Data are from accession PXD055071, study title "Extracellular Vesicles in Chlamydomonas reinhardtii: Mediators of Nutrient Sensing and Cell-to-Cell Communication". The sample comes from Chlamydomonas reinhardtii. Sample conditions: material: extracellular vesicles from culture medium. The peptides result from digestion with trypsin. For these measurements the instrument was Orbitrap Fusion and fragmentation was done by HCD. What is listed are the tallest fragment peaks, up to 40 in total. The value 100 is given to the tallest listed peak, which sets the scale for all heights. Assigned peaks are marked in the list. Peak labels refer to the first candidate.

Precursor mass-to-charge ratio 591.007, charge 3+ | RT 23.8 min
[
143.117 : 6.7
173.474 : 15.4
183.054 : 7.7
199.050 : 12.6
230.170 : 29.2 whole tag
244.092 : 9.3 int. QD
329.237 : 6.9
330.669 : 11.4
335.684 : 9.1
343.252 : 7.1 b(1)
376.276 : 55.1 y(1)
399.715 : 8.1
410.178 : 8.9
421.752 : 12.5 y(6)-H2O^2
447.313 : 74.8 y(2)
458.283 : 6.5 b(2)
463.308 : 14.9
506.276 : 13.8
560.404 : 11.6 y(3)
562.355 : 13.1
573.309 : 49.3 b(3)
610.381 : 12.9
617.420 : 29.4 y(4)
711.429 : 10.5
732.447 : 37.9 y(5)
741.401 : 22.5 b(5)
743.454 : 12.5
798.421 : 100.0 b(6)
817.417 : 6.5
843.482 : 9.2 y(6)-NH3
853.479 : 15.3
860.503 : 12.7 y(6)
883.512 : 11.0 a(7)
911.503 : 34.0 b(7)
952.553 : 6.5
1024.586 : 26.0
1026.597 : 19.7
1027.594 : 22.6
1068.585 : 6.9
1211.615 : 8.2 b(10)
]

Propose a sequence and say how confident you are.
[TMT6plex]-IDDPAGLQDGLAK[TMT6plex] - very strong, 99%

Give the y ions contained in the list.
y1, y2, y3, y4, y5 and y6.